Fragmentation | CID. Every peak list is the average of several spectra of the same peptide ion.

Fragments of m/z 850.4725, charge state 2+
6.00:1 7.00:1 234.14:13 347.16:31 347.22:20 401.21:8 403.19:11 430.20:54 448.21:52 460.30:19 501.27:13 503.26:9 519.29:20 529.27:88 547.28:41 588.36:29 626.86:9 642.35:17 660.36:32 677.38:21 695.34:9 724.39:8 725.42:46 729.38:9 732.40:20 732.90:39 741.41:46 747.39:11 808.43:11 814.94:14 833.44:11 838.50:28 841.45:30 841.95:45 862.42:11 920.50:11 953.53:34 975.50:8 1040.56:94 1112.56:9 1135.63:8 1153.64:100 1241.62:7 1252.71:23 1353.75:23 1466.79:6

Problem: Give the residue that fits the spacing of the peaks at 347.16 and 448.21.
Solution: Delta = 101.05; match: threonine (T) (residue mass 101.05).

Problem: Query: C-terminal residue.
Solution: K, lysine.

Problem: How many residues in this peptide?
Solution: The peptide has 15 residues.

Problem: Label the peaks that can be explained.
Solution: 234.14 y2+; 347.22 y3+; 460.30 y4+; 588.36 y5+; 725.42 y6+; 838.50 y7+; 953.53 y8+; 1040.56 y9+; 1153.64 y10+; 1252.71 y11+; 626.86 y11++; 677.38 y12++; 741.41 y13++; 814.94 y14++; 347.16 b3+; 448.21 b4+; 547.28 b5+; 660.36 b6+; 747.39 b7+; 862.42 b8+; 975.50 b9+; 1112.56 b10+; 1466.79 b13+; 1135.63 y10-H2O+; 732.40 y13-H2O++; 732.90 y13-NH3++; 430.20 b4-H2O+; 529.27 b5-H2O+; 642.35 b6-H2O+; 729.38 b7-H2O+; 519.29 a5+; 841.45 p-H2O++; 841.95 p-NH3++

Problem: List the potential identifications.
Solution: AFQTVLSDIHQIISK 99%

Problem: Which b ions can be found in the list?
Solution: b3, b4, b5, b6, b7, b8, b9, b10 and b13.